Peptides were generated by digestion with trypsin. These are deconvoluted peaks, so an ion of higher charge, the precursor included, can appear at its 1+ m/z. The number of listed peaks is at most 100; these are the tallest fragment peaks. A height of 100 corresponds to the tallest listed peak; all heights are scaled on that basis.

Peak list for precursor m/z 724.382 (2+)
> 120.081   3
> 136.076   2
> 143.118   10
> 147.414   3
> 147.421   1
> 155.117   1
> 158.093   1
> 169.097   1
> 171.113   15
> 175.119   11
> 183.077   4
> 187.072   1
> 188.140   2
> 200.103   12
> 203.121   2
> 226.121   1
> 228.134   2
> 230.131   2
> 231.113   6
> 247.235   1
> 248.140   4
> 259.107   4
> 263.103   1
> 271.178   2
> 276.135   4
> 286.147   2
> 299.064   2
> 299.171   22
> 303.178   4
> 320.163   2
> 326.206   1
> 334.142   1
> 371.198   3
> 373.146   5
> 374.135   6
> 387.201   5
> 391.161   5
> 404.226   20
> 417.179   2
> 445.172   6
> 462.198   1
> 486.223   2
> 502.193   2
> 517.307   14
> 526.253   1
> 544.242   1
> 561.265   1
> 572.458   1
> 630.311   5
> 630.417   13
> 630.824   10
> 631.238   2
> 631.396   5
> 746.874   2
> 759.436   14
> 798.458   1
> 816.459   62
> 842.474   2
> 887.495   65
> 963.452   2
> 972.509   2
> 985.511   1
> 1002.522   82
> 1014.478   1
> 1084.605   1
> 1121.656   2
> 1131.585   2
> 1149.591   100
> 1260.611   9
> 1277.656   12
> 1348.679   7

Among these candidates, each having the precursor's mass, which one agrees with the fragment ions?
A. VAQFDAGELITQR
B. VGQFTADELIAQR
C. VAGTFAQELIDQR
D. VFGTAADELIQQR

The answer is A, VAQFDAGELITQR. The counts of b and y ions that match are 14 for A, 3 for B, 7 for C and 4 for D.

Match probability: 99%
Labelled peaks: immonium F at 120.081; a2 at 143.118; y1-NH3 at 158.093; b2 at 171.113; y1 at 175.119; int DA at 187.072; int AQ at 200.103; int QF-CO at 248.140; int FD at 263.103; a3 at 271.178; int QF at 276.135; y2-NH3 at 286.147; b3 at 299.171; y2 at 303.178; int FDA at 334.142; y3-NH3 at 387.201; int QFD at 391.161; y3 at 404.226; int AQFD at 462.198; y4 at 517.307; b5-NH3 at 544.242; b5 at 561.265; y6 at 759.436; y7 at 816.459; y8 at 887.495; y9 at 1002.522; y10-H2O at 1131.585; y10 at 1149.591; y11 at 1277.656; y12 at 1348.679